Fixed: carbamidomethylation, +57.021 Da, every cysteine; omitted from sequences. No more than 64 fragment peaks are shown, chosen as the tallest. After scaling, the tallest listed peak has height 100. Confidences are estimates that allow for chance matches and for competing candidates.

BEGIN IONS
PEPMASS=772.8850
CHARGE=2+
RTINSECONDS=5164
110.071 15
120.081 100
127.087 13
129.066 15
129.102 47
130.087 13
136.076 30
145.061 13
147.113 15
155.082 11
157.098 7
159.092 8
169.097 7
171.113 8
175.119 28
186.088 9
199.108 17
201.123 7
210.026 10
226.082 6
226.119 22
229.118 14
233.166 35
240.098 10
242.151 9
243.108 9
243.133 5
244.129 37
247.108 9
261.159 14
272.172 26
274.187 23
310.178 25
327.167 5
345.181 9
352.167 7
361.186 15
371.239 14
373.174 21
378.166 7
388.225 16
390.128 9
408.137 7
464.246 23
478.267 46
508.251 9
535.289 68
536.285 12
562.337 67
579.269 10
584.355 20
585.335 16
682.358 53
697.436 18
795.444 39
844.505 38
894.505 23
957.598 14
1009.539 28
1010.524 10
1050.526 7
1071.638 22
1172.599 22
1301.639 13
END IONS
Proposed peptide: SGVEYDVLFGPAYK
ID confidence: 0.99
PTMs: none
Molecular formula: C73H105N15O22
Monoisotopic mass: 1543.7559 Da
Matched intensity: 58%
Bonds covered: 11 of 13
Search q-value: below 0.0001
Species: Toxoplasma gondii
Order taken from the database: S1-G2, P11-A12
Peak annotations: 120.081 is imm(F), 127.087 is int(GP-CO), 129.102 is y1-H2O, 130.087 is y1-NH3, 136.076 is imm(Y), 145.061 is b2, 147.113 is y1, 155.082 is int(GP), 157.098 is int(GV), 169.097 is int(PA), 201.123 is int(VE-CO), 226.119 is b3-H2O, 229.118 is int(VE), 233.166 is int(LF-CO), 244.129 is b3, 261.159 is int(LF), 310.178 is y2, 345.181 is a4, 373.174 is b4, 378.166 is int(YDV), 478.267 is y4, 535.289 is y5, 682.358 is y6, 795.444 is y7, 894.505 is y8, 1009.539 is y9, 1172.599 is y10, 1301.639 is y11
Looks chimeric with: DSSGQNLFINVVPR (2+, m/z 773.41): 175.119 is y1, 272.172 is y2, 371.239 is y3, 584.355 is y5, 697.436 is y6, 844.505 is y7, 1071.638 is y9

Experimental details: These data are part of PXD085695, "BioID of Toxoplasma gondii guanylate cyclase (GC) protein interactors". Sampled organism(s): Toxoplasma gondii RH. Sample details: strain: RH; material: tachyzoites (purified from human foreskin fibroblasts); treatment: biotin 160 µM; time: 18 h; medium: D10 medium on human foreskin fibroblasts; extract: streptavidin pull-down of biotinylated proteins, on-bead trypsin digest. Digestion: trypsin. Instrument of acquisition: Q Exactive.